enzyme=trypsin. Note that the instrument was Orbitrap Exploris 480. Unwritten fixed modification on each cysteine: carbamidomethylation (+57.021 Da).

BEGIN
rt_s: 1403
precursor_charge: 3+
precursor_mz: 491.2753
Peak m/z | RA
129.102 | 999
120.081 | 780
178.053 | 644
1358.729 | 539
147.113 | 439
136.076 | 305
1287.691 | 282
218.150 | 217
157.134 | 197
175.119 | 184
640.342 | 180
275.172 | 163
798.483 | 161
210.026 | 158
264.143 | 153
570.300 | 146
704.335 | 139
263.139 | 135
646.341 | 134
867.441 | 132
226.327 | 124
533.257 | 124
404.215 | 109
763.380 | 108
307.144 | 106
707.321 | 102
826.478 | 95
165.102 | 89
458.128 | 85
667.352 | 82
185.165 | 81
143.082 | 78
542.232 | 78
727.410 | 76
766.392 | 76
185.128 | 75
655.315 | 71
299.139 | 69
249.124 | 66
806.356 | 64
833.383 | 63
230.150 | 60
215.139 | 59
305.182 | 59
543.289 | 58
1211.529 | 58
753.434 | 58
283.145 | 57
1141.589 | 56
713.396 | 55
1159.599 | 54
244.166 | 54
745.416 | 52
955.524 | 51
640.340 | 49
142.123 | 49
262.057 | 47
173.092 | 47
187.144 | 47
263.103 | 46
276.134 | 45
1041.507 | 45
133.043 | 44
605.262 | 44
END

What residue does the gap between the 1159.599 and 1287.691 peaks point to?
Observed 128.092, residue mass 128.095, matched to lysine (K).

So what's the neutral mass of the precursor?
The value is 1470.804 Da, the product of (m/z − 1.00728) and 3.

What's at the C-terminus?
Lysine [K].

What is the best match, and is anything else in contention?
{"LAKREEVLEEGAK": "99%"}

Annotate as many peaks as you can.
147.113 is y1 | 218.150 is y2 | 275.172 is y3 | 404.215 is y4 | 533.257 is y5 | 646.341 is y6 | 745.416 is y7 | 1159.599 is y10 | 1287.691 is y11 | 1358.729 is y12 | 185.128 is b2 | 727.410 is b6 | 826.478 is b7 | 129.102 is y1-H2O | 1141.589 is y10-H2O | 157.134 is a2 | 798.483 is a7 | 543.289 is KREE internal